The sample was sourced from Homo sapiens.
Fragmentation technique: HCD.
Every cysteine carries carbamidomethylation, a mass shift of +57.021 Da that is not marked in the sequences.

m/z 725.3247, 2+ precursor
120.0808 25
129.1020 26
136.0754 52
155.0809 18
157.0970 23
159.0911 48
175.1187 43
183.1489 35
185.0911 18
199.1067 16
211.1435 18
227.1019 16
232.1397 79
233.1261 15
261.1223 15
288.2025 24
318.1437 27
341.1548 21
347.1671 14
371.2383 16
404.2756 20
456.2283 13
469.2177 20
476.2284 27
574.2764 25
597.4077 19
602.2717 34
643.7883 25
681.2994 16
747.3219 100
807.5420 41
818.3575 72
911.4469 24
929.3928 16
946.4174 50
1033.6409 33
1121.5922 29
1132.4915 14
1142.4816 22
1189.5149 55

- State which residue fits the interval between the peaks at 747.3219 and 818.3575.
  The peaks are 71.0356 apart, matching alanine (A) with residue mass 71.0371.

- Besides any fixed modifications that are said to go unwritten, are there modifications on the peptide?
  No modification to report.

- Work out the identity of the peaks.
  y5+ at 747.3219 | y6+ at 818.3575 | y9+ at 1189.5149 | imm Y at 136.0754 | y7+ at 946.4174 | imm W at 159.0911 | y1+ at 175.1187 | b3+ at 318.1437 | y10++ at 643.7883 | int PGWQ at 469.2177 | int PG at 155.0809 | y7-NH3+ at 929.3928 | b2+ at 261.1223 | a2+ at 233.1261 | y8+ at 1132.4915

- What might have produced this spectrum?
  YPGWQAPWCER
Match probability: 0.99

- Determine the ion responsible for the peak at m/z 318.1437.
  The peak at m/z 318.1437 belongs to b3+, i.e. the first 3 residues (YPG), charge 1+.

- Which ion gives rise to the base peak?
  The identity of the m/z 747.3219 peak is y5+: the last 5 residues (PWCER), charge 1+.